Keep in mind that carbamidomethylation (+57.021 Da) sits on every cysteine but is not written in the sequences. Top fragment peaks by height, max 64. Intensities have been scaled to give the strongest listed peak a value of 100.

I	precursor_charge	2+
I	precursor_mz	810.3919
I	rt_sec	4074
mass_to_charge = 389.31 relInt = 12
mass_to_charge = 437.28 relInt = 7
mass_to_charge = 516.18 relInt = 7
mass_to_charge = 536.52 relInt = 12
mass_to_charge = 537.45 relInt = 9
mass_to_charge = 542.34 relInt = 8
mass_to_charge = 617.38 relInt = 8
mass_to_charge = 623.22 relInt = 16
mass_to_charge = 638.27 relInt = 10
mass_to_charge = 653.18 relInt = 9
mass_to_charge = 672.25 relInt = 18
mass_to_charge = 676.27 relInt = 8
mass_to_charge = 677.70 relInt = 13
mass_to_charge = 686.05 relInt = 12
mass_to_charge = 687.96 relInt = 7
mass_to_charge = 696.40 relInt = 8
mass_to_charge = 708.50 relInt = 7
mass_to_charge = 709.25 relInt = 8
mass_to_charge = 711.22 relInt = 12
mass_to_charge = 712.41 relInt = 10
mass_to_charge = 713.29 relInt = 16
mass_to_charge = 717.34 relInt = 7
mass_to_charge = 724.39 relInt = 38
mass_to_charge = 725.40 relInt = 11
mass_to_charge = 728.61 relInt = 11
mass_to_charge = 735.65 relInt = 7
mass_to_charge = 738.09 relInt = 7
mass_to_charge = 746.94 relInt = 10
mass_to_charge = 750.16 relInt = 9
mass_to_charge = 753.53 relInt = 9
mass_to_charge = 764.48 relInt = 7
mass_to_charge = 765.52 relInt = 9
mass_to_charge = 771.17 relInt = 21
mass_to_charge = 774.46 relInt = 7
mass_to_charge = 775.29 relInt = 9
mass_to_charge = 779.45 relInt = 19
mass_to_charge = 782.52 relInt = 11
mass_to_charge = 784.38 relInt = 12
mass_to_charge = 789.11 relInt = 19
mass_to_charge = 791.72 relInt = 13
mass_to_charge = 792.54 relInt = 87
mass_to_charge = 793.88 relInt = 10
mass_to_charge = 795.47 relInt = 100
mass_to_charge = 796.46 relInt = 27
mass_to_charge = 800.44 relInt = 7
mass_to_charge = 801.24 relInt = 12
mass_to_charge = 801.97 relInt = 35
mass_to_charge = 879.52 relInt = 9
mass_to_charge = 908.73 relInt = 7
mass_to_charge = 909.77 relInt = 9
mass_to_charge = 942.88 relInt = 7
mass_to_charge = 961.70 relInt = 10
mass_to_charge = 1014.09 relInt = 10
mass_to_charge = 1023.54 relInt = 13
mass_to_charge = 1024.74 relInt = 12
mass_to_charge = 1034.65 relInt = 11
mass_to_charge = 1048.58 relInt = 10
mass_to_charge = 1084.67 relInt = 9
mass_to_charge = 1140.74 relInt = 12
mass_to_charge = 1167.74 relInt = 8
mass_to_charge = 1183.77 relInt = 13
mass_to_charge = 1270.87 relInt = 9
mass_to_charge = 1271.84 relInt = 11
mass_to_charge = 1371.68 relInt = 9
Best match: FTTSCDIATSFLTR (firm)
Chemical formula: C70H110N18O24S; Theoretical neutral mass: 1618.7661 Da; Mass error: +1.9 ppm; Matched intensity: 25%; Bond coverage: 7 of 13; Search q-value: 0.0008; Residues the ladder does not order: F1-T2, T3-S4, T9-F11, L12-R14
Peak identities:
* 795.47 = y7
* 724.39 = y6
* 796.46 = y7 isotope
* 1023.54 = y9
* 389.31 = y3
* 725.40 = y6 isotope
* 1371.68 = y12
* 437.28 = b4
* 908.73 = y8

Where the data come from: Enzyme: trypsin. The mass spectrometer was LTQ Orbitrap Elite. Fragment masses are of low resolution, good to about 0.5 m/z.